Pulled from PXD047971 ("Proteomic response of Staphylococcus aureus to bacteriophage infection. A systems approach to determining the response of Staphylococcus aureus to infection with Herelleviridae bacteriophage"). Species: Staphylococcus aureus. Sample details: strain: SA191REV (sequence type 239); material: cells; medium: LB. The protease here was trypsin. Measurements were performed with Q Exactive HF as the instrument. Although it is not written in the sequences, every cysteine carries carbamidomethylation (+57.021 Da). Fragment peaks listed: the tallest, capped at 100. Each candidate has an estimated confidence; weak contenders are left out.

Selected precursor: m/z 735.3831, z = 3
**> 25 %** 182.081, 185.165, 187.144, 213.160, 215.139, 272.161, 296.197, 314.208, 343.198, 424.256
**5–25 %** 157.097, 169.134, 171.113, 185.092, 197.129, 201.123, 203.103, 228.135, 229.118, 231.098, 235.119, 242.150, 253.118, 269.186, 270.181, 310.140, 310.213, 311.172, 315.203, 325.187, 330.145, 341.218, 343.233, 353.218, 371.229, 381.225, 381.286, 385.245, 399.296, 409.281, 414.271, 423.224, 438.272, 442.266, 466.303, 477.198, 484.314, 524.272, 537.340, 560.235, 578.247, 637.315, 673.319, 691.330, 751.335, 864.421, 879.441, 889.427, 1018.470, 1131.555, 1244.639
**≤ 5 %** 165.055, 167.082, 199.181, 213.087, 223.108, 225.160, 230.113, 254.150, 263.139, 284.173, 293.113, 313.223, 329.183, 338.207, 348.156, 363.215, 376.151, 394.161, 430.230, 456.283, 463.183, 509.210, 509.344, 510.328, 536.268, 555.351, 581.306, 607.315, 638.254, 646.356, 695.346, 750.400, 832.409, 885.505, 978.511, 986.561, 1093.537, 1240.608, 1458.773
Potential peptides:
1. LGVPSYETIIIEGHNAEPHK | very likely
Chemical formula: C99H154N26O31
Calculated mass: 2203.1273 Da
Bonds covered: 12 of 19
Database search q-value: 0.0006
Source protein: FMN-dependent NADH:quinone oxidoreductase (azoR, Q932K5)
Location: 170-189
Organism: Staphylococcus aureus
Measured neutral mass: 2203.127 Da
Termini: one end was not made by the enzyme
Order not shown by the fragments: L1-G2, P4-E7, T8-I9, A16-E17, H19-K20
Peak assignments: 171.113 b2+, 270.181 b3+, 381.225 y3+, 1131.555 y10+, 889.427 y8+, 1244.639 y11+, 1018.470 y9+, 695.346 y6+, 284.173 y2+, 1458.773 y13+, 363.215 y3-H2O+, 832.409 y7+, 581.306 y5+